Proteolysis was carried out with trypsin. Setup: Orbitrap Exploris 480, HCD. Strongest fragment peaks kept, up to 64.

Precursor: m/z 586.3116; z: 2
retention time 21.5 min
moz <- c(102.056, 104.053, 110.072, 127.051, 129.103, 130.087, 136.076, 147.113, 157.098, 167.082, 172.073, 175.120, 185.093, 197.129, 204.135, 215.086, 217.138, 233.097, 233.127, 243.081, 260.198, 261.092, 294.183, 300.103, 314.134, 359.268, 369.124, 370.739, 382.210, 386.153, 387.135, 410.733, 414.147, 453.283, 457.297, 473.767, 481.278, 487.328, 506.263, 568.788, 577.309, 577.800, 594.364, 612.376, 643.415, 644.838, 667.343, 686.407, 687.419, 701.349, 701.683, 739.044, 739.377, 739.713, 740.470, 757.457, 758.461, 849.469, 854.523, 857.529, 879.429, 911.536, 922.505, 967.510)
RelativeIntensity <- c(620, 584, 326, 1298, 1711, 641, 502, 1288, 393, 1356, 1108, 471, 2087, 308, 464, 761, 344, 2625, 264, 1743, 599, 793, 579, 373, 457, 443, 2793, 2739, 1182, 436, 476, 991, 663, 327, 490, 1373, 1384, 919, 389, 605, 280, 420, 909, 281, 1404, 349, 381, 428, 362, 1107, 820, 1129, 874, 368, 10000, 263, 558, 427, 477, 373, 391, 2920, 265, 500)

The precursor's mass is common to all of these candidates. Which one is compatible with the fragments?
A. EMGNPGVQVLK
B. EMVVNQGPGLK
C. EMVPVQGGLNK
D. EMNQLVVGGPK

Option: A; peptide: EMGNPGVQVLK.

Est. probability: 0.99
Annotated peaks: 102.06: a_1+ | 104.05: imm. M | 129.10: y_1-H2O+ | 130.09: y_1-NH3+ | 147.11: y_1+ | 157.10: int(GV) | 172.07: int(GN) | 233.10: a_2+ | 243.08: b_2-H2O+ | 260.20: y_2+ | 261.09: b_2+ | 300.10: b_3-H2O+ | 359.27: y_3+ | 370.74: y_7++ | 382.21: int(PGVQ) | 414.15: b_4-H2O+ | 481.28: int(PGVQV) | 487.33: y_4+ | 577.31: p-H2O++ | 577.80: p-NH3++ | 594.36: int(PGVQVL) | 643.42: y_6+ | 740.47: y_7+ | 911.54: y_9+